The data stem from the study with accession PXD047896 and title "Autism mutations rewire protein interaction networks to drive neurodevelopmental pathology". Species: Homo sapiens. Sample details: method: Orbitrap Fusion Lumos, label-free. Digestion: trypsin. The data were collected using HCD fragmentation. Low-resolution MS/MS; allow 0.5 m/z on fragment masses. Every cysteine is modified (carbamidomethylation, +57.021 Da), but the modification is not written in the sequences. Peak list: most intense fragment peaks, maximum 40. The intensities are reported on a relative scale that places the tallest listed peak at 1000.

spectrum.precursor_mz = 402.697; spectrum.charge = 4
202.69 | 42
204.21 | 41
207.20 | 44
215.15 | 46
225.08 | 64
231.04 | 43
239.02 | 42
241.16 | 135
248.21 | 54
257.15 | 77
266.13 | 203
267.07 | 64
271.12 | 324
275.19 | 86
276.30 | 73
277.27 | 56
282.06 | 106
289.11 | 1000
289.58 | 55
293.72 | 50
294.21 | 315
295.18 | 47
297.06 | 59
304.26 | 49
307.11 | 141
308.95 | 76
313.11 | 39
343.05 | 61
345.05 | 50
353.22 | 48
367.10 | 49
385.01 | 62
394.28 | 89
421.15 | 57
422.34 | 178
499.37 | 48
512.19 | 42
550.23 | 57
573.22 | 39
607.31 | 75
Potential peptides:
  RHQQGQGDDSSHKK (99%)
Share of listed intensity explained: 25%
Bonds covered: 6 of 13
Species: Homo sapiens
Matched peaks:
202.69 | 42 ?
204.21 | 41 ?
207.20 | 44 ?
215.15 | 46 ?
225.08 | 64 ?
231.04 | 43 ?
239.02 | 42 ?
241.16 | 135 ?
248.21 | 54 ?
257.15 | 77 ?
266.13 | 203 a(2)+
267.07 | 64 ?
271.12 | 324 ?
275.19 | 86 y(2)+
276.30 | 73 ?
277.27 | 56 ?
282.06 | 106 ?
289.11 | 1000 ?
289.58 | 55 ?
293.72 | 50 ?
294.21 | 315 b(2)+
295.18 | 47 ?
297.06 | 59 ?
304.26 | 49 ?
307.11 | 141 ?
308.95 | 76 ?
313.11 | 39 ?
343.05 | 61 ?
345.05 | 50 ?
353.22 | 48 ?
367.10 | 49 ?
385.01 | 62 ?
394.28 | 89 a(3)+ or y(3)-H2O+
421.15 | 57 ?
422.34 | 178 b(3)+
499.37 | 48 y(4)+
512.19 | 42 ?
550.23 | 57 b(4)+
573.22 | 39 ?
607.31 | 75 b(5)+